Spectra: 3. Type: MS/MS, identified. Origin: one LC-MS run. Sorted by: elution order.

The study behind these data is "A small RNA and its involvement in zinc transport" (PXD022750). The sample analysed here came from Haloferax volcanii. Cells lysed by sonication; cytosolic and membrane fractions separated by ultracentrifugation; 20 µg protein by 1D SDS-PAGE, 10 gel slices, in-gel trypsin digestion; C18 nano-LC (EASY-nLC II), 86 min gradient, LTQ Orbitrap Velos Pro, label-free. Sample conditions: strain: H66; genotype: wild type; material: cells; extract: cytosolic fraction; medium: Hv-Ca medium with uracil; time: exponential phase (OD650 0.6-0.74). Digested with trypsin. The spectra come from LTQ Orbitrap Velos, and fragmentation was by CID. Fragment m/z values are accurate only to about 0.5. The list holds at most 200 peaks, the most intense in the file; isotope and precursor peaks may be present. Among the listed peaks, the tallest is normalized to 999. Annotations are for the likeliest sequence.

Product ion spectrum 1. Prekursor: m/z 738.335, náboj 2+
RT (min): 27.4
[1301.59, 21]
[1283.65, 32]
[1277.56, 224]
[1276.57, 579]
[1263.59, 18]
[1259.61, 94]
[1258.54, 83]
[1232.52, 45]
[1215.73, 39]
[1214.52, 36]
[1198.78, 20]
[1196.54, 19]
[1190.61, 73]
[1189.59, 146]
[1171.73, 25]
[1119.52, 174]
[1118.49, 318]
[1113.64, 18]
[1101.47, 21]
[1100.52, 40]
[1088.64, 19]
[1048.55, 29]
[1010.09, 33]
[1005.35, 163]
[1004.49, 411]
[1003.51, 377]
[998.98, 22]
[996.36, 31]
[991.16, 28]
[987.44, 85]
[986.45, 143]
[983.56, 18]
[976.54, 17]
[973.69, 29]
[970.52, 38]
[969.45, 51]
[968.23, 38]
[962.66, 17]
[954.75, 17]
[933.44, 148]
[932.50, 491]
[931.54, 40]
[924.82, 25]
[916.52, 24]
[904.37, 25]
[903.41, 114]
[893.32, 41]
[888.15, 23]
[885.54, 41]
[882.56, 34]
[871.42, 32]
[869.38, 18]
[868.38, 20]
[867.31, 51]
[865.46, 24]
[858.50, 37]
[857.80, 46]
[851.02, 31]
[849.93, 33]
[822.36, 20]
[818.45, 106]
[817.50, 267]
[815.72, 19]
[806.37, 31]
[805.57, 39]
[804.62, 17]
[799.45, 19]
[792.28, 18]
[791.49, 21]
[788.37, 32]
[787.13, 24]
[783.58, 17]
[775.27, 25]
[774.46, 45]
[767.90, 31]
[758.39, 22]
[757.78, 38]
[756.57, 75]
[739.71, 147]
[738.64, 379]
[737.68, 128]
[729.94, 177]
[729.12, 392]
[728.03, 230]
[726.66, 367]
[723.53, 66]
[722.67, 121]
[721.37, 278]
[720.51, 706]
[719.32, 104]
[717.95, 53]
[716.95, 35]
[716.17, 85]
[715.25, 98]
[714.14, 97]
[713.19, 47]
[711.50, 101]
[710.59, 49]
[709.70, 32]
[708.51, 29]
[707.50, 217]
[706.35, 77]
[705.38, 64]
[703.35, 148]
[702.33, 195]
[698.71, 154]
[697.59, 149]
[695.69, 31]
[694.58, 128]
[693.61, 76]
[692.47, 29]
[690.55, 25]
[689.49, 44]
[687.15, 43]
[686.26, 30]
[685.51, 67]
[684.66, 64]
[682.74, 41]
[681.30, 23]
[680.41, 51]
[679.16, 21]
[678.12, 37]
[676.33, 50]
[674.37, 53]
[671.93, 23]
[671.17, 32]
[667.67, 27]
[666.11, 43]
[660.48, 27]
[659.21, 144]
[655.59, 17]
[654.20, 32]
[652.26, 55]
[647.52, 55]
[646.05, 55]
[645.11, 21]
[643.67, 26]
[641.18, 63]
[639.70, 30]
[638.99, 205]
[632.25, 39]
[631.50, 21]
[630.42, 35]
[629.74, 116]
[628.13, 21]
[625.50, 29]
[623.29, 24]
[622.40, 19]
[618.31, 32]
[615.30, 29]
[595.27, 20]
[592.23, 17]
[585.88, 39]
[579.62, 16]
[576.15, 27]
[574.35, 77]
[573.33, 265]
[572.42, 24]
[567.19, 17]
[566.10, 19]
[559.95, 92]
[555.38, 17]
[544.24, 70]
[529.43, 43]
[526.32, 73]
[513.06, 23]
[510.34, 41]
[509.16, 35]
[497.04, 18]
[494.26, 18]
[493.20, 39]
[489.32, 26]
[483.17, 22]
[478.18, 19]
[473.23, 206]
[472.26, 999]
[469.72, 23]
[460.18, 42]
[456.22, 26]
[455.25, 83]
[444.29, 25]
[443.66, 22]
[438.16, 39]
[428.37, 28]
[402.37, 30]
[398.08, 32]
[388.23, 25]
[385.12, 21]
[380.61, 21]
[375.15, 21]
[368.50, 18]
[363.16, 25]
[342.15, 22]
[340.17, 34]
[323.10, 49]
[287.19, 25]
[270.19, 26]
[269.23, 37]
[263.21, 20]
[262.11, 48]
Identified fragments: 262.11 -> y2 | 472.26 -> y4 | 573.33 -> y5 | 702.33 -> y6 | 817.50 -> y7 | 932.50 -> y8 | 1003.51 -> y9 | 1118.49 -> y10 | 559.95 -> y10++ | 1189.59 -> y11 | 1276.57 -> y12 | 638.99 -> y12++ | 287.19 -> b3 | 473.23 -> b5 | 544.24 -> b6 | 659.21 -> b7 | 903.41 -> b9 | 1004.49 -> b10 | 1214.52 -> b12 | 1301.59 -> b13 | 1100.52 -> y10-H2O | 1258.54 -> y12-H2O | 1259.61 -> y12-NH3 | 269.23 -> b3-H2O | 340.17 -> b4-H2O | 526.32 -> b6-H2O | 455.25 -> b5-H2O or y4-NH3 | 986.45 -> y9-NH3 or b10-H2O | 729.12 -> p-H2O++ | 574.35 -> y5 isotope | 818.45 -> y7 isotope | 904.37 -> b9 isotope | 933.44 -> y8 isotope | 1005.35 -> b10 isotope | 1119.52 -> y10 isotope | 1190.61 -> y11 isotope | 1277.56 -> y12 isotope
Best hit: AQSADADDETPLSR
ID confidence: 99%
PTMs: none | Share of listed intensity explained: 45% | Protein's organism: Haloferax volcanii

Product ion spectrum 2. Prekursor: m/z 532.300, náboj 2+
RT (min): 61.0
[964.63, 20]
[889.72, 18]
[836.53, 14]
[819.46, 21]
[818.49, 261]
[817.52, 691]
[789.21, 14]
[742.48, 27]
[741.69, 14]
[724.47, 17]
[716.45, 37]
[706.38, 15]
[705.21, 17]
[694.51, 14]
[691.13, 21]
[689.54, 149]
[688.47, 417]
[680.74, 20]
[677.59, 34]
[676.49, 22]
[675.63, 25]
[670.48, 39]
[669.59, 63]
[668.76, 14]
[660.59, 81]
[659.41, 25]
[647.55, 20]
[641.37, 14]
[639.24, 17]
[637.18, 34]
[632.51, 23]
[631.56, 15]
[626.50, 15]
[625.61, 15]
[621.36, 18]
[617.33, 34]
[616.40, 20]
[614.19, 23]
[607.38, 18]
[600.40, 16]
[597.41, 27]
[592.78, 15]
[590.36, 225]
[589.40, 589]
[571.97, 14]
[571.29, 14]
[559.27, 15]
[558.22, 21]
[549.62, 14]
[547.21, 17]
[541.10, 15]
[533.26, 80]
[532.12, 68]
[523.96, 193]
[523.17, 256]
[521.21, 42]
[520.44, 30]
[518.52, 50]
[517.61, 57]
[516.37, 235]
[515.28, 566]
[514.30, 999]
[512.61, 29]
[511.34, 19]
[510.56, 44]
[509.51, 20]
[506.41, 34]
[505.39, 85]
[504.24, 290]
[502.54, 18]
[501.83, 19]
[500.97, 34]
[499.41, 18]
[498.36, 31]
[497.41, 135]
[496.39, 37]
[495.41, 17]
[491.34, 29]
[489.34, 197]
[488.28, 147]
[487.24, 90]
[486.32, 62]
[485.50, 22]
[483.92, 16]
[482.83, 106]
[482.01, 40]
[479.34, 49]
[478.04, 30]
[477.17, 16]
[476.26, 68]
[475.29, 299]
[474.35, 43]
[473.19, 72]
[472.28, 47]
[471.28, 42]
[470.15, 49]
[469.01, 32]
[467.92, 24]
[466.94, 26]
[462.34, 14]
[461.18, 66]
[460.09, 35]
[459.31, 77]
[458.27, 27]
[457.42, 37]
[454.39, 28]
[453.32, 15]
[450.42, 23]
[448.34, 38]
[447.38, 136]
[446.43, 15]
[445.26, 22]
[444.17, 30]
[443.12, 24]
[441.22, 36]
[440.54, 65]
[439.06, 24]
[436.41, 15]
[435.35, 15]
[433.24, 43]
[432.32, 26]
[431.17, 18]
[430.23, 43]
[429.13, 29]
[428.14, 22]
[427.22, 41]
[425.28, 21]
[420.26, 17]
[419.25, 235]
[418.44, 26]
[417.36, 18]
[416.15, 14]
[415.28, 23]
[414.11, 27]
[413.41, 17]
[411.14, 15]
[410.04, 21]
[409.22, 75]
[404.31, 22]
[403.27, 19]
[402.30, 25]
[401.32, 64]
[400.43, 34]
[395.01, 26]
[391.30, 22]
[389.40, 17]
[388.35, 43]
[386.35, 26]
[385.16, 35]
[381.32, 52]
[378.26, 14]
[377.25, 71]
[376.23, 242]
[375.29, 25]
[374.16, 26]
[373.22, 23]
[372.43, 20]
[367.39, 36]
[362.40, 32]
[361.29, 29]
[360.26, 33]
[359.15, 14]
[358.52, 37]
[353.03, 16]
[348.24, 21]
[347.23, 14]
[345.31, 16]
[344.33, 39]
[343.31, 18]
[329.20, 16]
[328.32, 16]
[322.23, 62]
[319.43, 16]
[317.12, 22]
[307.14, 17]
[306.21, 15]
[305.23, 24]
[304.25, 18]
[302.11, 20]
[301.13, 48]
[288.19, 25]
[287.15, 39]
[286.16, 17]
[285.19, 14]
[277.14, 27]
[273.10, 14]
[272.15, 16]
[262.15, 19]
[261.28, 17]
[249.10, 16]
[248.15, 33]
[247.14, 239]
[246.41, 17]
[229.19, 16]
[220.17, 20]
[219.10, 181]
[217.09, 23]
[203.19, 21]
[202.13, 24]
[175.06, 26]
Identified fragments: 322.23 -> y2 | 589.40 -> y5 | 688.47 -> y6 | 817.52 -> y7 | 482.83 -> y8++ | 247.14 -> b2 | 376.23 -> b3 | 475.29 -> b4 | 742.48 -> b7 | 305.23 -> y2-NH3 | 514.30 -> b5-H2O | 219.10 -> a2 | 348.24 -> a3 | 523.17 -> p-H2O++ | 377.25 -> b3 isotope | 476.26 -> b4 isotope | 590.36 -> y5 isotope | 689.54 -> y6 isotope | 818.49 -> y7 isotope
Best hit: VFEVGPIFR
ID confidence: 99%
PTMs: none | Share of listed intensity explained: 41% | Protein's organism: Haloferax volcanii

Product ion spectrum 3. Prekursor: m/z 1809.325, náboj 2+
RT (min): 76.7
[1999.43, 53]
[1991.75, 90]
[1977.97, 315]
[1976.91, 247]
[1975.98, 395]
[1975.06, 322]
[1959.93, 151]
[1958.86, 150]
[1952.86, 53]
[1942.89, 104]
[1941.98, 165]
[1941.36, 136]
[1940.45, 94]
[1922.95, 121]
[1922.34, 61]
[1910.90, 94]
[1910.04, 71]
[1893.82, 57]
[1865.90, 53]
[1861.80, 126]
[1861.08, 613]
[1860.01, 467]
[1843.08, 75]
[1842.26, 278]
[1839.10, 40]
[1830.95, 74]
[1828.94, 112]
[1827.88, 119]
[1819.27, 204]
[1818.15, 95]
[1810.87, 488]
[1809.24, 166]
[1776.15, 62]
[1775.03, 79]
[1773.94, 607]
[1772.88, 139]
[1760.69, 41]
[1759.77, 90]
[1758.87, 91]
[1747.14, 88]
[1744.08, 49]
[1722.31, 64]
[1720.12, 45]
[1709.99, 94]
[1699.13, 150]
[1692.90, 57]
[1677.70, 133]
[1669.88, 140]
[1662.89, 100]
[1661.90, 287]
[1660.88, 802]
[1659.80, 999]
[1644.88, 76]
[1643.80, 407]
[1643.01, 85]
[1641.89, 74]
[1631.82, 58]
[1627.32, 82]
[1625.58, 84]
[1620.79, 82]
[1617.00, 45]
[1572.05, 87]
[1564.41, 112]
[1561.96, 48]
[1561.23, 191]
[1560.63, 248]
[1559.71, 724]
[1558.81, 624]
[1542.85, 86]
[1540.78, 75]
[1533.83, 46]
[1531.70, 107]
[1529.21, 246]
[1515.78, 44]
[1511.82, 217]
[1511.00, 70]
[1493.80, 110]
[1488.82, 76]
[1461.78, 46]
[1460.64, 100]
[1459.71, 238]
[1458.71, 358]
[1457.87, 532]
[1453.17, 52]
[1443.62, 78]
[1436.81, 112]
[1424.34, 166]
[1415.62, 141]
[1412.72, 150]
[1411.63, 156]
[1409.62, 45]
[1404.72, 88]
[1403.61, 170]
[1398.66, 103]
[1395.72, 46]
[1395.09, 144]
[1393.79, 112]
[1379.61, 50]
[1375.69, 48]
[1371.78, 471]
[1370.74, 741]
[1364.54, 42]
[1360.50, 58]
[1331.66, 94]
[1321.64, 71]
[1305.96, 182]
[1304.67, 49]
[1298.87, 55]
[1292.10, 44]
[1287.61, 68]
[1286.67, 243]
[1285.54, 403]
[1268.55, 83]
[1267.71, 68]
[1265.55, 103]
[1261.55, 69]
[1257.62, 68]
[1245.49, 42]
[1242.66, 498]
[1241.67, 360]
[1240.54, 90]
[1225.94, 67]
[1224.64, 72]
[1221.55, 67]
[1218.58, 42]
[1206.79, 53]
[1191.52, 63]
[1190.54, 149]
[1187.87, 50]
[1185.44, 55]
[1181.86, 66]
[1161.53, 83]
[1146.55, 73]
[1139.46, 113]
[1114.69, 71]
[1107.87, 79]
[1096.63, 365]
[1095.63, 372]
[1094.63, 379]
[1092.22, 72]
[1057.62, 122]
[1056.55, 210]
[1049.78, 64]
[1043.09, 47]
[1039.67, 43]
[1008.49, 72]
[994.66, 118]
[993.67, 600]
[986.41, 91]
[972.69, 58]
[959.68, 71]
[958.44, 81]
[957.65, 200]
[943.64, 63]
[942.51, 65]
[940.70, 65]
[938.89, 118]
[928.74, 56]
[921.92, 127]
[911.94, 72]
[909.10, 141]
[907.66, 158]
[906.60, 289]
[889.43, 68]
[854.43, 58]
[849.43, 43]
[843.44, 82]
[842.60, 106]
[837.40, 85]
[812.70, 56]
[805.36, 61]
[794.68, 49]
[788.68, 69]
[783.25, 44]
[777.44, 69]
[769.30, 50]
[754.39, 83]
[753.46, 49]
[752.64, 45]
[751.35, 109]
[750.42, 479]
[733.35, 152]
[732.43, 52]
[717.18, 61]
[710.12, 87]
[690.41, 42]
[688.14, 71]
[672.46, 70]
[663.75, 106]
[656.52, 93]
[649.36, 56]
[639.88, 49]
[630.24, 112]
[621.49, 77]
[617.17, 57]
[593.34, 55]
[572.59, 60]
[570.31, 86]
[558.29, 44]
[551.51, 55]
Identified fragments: 750.42 -> y7 | 849.43 -> y8 | 906.60 -> y9 | 993.67 -> y10 | 1094.63 -> y11 | 1241.67 -> y12 | 1370.74 -> y13 | 1457.87 -> y14 | 1558.81 -> y15 | 1659.80 -> y16 | 1772.88 -> y17 | 1860.01 -> y18 | 1975.06 -> y19 | 1424.34 -> y29++ | 656.52 -> b7 | 842.60 -> b9 | 957.65 -> b10 | 1056.55 -> b11 | 1285.54 -> b14 | 1643.80 -> b18 | 1758.87 -> b19 | 732.43 -> y7-H2O | 1540.78 -> y15-H2O | 1641.89 -> y16-H2O | 753.46 -> b8-H2O | 1267.71 -> b14-H2O | 1411.63 -> b16-H2O | 1827.88 -> b20-H2O | 1257.62 -> a14 | 751.35 -> y7 isotope | 907.66 -> y9 isotope | 994.66 -> y10 isotope | 1057.62 -> b11 isotope | 1286.67 -> b14 isotope | 1371.78 -> y13 isotope | 1412.72 -> b16-H2O isotope | 1458.71 -> y14 isotope | 1559.71 -> y15 isotope | 1643.01 -> y16-H2O isotope | 1644.88 -> b18 isotope | 1660.88 -> y16 isotope | 1759.77 -> b19 isotope | 1828.94 -> b20-H2O isotope | 1861.08 -> y18 isotope | 1975.98 -> y19 isotope
Best hit: IGVIDASDADVGGDGSVDDSLTTSEFTSGVSSSNSIR
ID confidence: 95%
PTMs: none | Share of listed intensity explained: 45%